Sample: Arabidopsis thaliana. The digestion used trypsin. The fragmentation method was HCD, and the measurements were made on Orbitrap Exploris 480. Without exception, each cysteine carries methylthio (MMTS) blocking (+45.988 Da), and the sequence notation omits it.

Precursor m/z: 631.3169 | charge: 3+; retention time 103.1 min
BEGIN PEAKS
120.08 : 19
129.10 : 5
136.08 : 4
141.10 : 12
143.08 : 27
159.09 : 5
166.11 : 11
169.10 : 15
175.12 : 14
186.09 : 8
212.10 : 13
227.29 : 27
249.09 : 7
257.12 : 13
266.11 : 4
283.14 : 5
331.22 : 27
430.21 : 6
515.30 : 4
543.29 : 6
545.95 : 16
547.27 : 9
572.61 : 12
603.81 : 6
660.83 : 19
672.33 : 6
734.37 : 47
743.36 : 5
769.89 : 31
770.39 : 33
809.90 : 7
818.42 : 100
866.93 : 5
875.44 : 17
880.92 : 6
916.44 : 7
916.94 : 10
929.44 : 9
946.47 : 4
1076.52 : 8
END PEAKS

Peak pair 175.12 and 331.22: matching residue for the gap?
Delta = 156.10; match: arginine (R) (residue mass 156.10).

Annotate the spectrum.
- 818.42: y13++
- 734.37: y11++
- 770.39: y12++ M+1
- 769.89: y12++
- 143.08: b2+
- 331.22: y2+
- 660.83: y10++
- 120.08: immonium F
- 875.44: y14++
- 545.95: y13+++
- 169.10: PA internal
- 175.12: y1+
- 212.10: NP internal
- 257.12: b3+
- 141.10: PA-CO internal
- 166.11: y2++
- 547.27: y8++
- 1076.52: y8-NH3+
- 186.09: AN internal
- 809.90: y13-NH3++
- 603.81: y9++
- 672.33: y5-NH3+
- 543.29: PAFNL internal
- 430.21: NPAF internal
- 743.36: y6-NH3+
- 866.93: y14-NH3++
- 283.14: ANP internal
- 159.09: immonium W
- 946.47: parent++

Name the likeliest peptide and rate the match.
AANPAFNLFWAGWDRR
Match confidence: near certain, 99%
Could also be: none found